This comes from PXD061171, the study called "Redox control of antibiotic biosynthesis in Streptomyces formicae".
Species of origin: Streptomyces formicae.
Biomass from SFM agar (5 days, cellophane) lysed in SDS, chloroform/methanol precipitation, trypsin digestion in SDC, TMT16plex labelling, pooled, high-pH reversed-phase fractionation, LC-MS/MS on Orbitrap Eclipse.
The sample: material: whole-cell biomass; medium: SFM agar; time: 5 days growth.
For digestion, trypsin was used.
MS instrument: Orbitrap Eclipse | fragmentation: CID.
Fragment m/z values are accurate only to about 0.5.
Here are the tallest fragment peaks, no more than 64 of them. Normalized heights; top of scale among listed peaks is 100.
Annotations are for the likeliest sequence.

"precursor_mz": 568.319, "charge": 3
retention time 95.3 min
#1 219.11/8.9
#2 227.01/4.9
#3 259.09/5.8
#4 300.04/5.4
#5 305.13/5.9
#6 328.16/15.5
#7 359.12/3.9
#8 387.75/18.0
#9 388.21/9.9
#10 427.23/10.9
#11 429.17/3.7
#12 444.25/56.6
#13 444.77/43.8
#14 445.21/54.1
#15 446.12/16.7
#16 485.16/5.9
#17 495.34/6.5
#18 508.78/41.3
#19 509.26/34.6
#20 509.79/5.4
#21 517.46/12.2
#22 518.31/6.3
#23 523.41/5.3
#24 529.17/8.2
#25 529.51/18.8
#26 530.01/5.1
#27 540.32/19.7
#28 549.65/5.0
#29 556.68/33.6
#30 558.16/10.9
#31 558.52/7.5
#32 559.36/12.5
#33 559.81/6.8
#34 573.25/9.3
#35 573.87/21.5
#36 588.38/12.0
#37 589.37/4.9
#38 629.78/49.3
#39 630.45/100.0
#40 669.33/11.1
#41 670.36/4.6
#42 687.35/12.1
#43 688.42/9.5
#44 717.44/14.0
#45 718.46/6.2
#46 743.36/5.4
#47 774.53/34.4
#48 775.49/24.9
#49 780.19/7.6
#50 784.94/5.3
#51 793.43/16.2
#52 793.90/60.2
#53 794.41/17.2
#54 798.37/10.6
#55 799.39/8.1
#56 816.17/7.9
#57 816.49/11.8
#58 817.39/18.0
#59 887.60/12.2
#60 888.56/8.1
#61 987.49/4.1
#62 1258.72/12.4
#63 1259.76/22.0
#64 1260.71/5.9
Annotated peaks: y2 219.11 | b5²⁺ 387.75 | y4-H2O 427.23 | b6²⁺ 444.25 | y4 445.21 | y4+i 446.12 | b7²⁺ 508.78 | b2 517.46 | y5-H2O 540.32 | y5 558.16 | b8²⁺ 573.25 | b3 588.38 | b3+i 589.37 | b9²⁺ 629.78 | y6-H2O or b10-H2O²⁺ 669.33 | y6 687.35 | b4 717.44 | b4+i 718.46 | b11²⁺ 743.36 | b5 774.53 | b12²⁺ 793.90 | y7-H2O 798.37 | y7 816.49 | b6 887.60 | b6+i 888.56 | b9 1258.72
What it could be:
#1 [+304.2071]-LVAEGLEELPETV (confidence 99%)
Theoretical neutral mass: 1701.9361 Da
Order not fixed by the main ion series: L1-V2, P10-E11